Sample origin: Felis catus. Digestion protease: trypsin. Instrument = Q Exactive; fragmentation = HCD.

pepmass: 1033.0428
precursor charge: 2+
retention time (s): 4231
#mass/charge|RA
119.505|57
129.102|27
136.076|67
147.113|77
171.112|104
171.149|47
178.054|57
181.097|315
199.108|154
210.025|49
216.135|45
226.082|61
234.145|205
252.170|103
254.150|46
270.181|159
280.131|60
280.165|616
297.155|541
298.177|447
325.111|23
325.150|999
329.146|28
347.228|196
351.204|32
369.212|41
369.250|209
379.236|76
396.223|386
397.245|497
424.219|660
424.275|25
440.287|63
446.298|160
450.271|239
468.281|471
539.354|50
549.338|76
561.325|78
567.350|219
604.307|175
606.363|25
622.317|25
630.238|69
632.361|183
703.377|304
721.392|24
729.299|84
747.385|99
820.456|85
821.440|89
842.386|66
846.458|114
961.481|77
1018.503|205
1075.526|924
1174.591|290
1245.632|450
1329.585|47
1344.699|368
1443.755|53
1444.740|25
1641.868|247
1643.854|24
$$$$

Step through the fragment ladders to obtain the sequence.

Precursor m/z = 1033.0428, charge = 2+, neutral mass = 2064.071 Da.

y series (read from the C-terminus; start 19.018, water plus a proton):
y1 147.113: +128.095 = K
y2 234.145: +87.032 = S
y3 347.228: +113.083 = L/I
y4 446.298: +99.070 = V
y5 561.325: +115.027 = D
y6 632.361: +71.036 = A
y7 747.385: +115.024 = D
y8 846.458: +99.073 = V
y9 961.481: +115.023 = D
y10 1018.503: +57.022 = G
y11 1075.526: +57.023 = G
y12 1174.591: +99.065 = V
y13 1245.632: +71.041 = A
y14 1344.699: +99.067 = V
y15 1443.755: +99.056 = V
y17 1641.868: +198.113 = perhaps P + T (order unknown)
What is left from the last y ion to MH+: 423.21 = a gap (residues unknown)

From a start of one proton (1.007), the b ions read from the N-terminal end:
b? 226.082: +225.075 = a gap (residues unknown)
b? 325.150: +99.068 = V
b? 424.219: +99.069 = V
b? 622.317: +198.098 = perhaps P + T (order unknown)
b? 721.392: +99.075 = V
b? 820.456: +99.064 = V

Result: [225.075 Da]VV[198.098 Da]VVAVGGDVDADVLSK, incomplete where a mass is shown. Any L could be I.

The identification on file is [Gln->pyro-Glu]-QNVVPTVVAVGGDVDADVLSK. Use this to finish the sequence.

- [Gln->pyro-Glu]-QN: calculated 225.075, observed 225.075
- PT: calculated 198.100, observed 198.098
The whole peptide comes to 2064.074 Da, against 2064.071 measured.

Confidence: 99%
Interpreted peaks: 129.102 (y1-H2O+) | 147.113 (y1+) | 171.112 (internal VA) | 181.097 (internal PT-H2O) | 199.108 (internal PT) | 216.135 (y2-H2O+) | 226.082 (b2+) | 234.145 (y2+) | 270.181 (internal VVA) | 280.165 (internal VPT-H2O) | 297.155 (a3+) | 298.177 (internal VPT) | 325.150 (b3+) | 329.146 (internal VGGD) | 347.228 (y3+) | 369.250 (internal VVAV) | 396.223 (a4+) | 397.245 (internal VVPT) | 424.219 (b4+) | 446.298 (y4+) | 468.281 (internal PTVVA) | 561.325 (y5+) | 567.350 (internal PTVVAV) | 604.307 (b6-H2O+) | 622.317 (b6+) | 632.361 (y6+) | 703.377 (b7-H2O+) | 721.392 (b7+) | 747.385 (y7+) | 820.456 (b8+) | 821.440 (y17++) | 846.458 (y8+) | 961.481 (y9+) | 1018.503 (y10+) | 1075.526 (y11+) | 1174.591 (y12+) | 1245.632 (y13+) | 1344.699 (y14+) | 1443.755 (y15+) | 1641.868 (y17+)